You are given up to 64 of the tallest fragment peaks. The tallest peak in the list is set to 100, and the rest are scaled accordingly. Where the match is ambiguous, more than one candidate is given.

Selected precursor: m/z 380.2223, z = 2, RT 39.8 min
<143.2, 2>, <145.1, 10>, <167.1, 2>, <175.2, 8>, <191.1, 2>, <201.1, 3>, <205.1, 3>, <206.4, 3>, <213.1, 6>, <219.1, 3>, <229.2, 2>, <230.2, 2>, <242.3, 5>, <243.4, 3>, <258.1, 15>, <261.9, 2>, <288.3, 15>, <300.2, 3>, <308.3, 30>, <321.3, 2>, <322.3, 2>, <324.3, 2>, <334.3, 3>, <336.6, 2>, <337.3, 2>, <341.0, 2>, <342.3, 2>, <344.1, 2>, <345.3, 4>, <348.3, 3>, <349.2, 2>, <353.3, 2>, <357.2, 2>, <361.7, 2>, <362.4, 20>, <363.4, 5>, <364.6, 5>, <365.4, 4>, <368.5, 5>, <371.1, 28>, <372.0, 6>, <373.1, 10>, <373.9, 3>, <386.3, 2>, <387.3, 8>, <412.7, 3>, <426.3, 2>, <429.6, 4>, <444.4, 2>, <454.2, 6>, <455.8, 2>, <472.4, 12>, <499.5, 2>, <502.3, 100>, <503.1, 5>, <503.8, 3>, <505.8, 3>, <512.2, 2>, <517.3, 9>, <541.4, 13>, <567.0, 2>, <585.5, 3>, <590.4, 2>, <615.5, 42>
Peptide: SGIDVLR
Match confidence: 98%
Mods: none; Monoisotopic mass: 758.4287 Da; Error: +1.8 ppm; Cleavages seen: 5 of 6; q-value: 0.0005; Precursor neutral mass: 758.430 Da
Identified fragments: 175.2: y1; 288.3: y2; 387.3: y3; 502.3: y4; 615.5: y5; 308.3: y5^2+; 145.1: b2; 258.1: b3; 373.1: b4; 472.4: b5; 585.5: b6; 454.2: b5-H2O; 371.1: precursor-H2O^2+

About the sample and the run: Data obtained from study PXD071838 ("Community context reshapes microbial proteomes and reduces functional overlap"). Pellets sonicated, supernatant proteins enriched with StrataClean beads; SDS-PAGE lanes cut and in-gel digested (pairwise pellets: S-Trap plus basic pH RP fractionation). C18 nanoLC 100 min gradient, CID on LTQ Orbitrap, Orbitrap Velos Pro or Orbitrap Elite. enzyme=trypsin. Peptide fragmentation: CID. Low-resolution MS/MS; allow 0.5 m/z on fragment masses.